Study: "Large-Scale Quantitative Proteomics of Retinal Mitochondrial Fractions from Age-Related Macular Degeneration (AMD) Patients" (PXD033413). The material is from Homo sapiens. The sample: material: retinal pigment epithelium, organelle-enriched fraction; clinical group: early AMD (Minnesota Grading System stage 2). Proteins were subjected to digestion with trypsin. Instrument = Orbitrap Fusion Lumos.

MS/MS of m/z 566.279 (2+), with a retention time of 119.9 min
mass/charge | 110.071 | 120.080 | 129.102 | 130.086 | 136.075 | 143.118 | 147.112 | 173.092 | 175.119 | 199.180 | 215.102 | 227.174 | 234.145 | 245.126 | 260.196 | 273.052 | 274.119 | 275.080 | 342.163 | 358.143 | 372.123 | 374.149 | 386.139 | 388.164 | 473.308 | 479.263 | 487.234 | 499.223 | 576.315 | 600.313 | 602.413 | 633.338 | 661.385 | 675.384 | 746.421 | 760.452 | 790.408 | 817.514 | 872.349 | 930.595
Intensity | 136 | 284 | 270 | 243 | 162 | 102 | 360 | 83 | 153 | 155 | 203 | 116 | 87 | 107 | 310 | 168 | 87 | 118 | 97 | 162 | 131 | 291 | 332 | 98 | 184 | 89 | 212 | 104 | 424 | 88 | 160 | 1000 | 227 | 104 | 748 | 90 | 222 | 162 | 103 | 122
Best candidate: C[Pyro-carbamidomethyl]EILC[Carbamidomethyl]NVIK
Confidence in the match: more likely than not, 75%
Observed mass: 1130.543 Da
Annotated peaks: 633.34 -> y5; 746.42 -> y6; 147.11 -> y1; 386.14 -> b3; 260.20 -> y2; 374.15 -> int. C[Carbamidomethyl]NV; 129.10 -> y1-18; 130.09 -> y1-17; 487.23 -> int. LC[Carbamidomethyl]NV; 473.31 -> y4; 273.05 -> b2; 358.14 -> a3; 199.18 -> int. IL-28; 275.08 -> int. C[Carbamidomethyl]N; 227.17 -> int. IL; 499.22 -> b4; 388.16 -> int. LC[Carbamidomethyl]N; 274.12 -> int. LC[Carbamidomethyl]